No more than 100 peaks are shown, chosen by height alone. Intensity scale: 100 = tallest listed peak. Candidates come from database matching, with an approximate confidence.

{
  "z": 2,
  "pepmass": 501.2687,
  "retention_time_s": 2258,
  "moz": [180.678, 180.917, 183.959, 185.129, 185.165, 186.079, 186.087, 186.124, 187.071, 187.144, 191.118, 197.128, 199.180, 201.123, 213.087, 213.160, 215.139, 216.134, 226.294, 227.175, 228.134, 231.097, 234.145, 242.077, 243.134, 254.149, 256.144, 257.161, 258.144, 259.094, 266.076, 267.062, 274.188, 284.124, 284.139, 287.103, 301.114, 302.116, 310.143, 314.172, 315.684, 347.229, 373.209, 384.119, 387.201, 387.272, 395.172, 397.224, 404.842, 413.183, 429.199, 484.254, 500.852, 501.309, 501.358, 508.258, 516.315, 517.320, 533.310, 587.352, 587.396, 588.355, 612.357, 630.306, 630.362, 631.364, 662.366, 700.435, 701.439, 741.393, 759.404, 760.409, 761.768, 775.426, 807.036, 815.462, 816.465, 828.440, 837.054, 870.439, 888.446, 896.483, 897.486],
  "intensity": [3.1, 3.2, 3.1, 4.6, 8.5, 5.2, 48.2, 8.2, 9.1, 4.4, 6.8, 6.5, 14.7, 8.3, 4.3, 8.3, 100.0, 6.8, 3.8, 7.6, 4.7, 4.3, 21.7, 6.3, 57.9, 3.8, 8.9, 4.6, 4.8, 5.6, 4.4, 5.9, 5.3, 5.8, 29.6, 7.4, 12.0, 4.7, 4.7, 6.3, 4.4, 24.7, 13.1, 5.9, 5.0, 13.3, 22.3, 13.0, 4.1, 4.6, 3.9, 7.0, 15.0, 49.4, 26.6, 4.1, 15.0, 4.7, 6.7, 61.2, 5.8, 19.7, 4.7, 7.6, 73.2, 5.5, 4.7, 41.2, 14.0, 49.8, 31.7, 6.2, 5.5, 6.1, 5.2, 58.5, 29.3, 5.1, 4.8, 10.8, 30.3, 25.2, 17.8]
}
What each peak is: y2 = 234.145, y3 = 347.229, y4 = 533.310, y5 = 630.362, y5^2 = 315.684, y6 = 759.404, y7 = 888.446, b2 = 243.134, y2-18 = 216.134, y5-18 = 612.357, y6-18 = 741.393, y7-18 = 870.439, a2 = 215.139, LS internal = 201.123, EE-28 internal = 231.097, PW-28 internal = 256.144, EE internal = 259.094, PW internal = 284.139, WLS internal = 387.201, EPW-18 internal = 395.172, PWL internal = 397.224, EPW internal = 413.183, PWLS internal = 484.254, y5+i = 631.364, y6+i = 760.409
Possible peptides:
1) LEEPWLSK | 0.99
Mods: none | Molecular formula: C47H72N10O14 | Monoisotopic mass: 1000.5229 Da | Backbone bonds with an ion: 6 of 7 | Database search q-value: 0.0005 | Protein: 3-dehydroquinate synthase (aroB, Q8KCK9) | Protein positions: 204-211 | Order not fixed by the main ion series: S7-K8
Looks chimeric with: NADIAELVR (2+), giving b2 = 186.087, y2 = 274.188, b3 = 301.114, y3 = 387.272, y4 = 516.315, y5 = 587.352, y6 = 700.435, y7 = 815.462

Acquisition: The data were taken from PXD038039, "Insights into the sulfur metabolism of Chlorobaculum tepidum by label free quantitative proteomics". Organism of origin: Chlorobaculum tepidum TLS. Proteins were subjected to digestion with trypsin. The experiment used HCD for fragmentation.